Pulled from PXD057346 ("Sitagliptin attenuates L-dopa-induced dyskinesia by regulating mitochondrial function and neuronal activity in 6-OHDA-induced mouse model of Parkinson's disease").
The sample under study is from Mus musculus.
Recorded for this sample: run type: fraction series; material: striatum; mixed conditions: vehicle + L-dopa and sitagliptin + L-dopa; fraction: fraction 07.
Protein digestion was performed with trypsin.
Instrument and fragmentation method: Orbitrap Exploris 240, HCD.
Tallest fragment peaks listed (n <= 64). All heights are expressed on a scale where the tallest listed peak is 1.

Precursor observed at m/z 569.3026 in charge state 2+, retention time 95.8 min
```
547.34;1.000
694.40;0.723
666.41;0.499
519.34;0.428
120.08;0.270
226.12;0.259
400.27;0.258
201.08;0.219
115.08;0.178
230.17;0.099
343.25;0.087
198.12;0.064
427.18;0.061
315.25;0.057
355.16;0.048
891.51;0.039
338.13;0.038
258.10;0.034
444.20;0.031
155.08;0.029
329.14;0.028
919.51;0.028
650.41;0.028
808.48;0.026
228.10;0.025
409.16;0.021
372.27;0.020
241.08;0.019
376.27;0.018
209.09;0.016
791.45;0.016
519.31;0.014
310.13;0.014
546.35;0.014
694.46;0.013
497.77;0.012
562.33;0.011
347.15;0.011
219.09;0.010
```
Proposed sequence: [TMT6plex]-LGFFPQEA [firm, 99%]
Mods: a TMT 6/10/11-plex tag on the N-terminus | Molecular formula: C52[13C]4H81N10[15N]O14 | Calculated mass: 1136.6069 Da | Share of listed intensity explained: 90% | Observed mass: 1136.591 Da | Residues whose order the peaks leave open: E7-A8
Marked peaks: 547.34 b3 | 694.40 b4 | 666.41 a4 | 519.34 a3 | 120.08 imm. F | 226.12 internal PQ | 400.27 b2 | 201.08 y2-H2O | 230.17 intact tag | 343.25 b1 | 198.12 internal PQ-CO | 427.18 y4-NH3 | 315.25 a1 | 355.16 internal PQE | 891.51 a6 | 258.10 internal QE | 444.20 y4 | 329.14 y3-H2O | 919.51 b6 | 372.27 a2 | 791.45 b5 | 347.15 y3 | 219.09 y2